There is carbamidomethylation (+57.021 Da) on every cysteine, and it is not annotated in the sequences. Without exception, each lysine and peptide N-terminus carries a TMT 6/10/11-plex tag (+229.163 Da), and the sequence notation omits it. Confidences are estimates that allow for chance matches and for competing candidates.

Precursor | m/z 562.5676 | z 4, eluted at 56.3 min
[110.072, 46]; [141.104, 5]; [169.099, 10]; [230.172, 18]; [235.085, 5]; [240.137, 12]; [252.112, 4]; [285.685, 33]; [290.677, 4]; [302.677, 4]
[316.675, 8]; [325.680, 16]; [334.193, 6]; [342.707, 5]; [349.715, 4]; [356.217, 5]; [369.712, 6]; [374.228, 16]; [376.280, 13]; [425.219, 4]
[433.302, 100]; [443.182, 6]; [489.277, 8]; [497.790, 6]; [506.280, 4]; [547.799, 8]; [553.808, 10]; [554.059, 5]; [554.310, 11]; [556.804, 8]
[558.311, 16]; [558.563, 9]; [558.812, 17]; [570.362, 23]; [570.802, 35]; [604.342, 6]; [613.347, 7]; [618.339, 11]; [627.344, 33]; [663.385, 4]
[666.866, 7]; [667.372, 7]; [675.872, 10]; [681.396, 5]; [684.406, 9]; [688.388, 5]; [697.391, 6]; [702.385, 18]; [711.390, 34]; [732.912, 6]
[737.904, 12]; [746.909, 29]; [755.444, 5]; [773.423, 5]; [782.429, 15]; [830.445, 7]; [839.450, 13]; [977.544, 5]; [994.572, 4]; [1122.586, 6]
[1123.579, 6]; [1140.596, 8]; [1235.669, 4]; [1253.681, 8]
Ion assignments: no ion series assigned
Sequence: unassigned

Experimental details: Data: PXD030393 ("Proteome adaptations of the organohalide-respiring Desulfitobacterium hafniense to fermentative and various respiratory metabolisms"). Species of origin: Desulfitobacterium hafniense DCB-2. Recorded for this sample: strain: DCB-2; material: cells; extract: OFF-Gel peptide fraction; fraction: 09. Enzyme: trypsin. The measurements used Orbitrap Fusion Lumos as the mass spectrometer and HCD for fragmentation.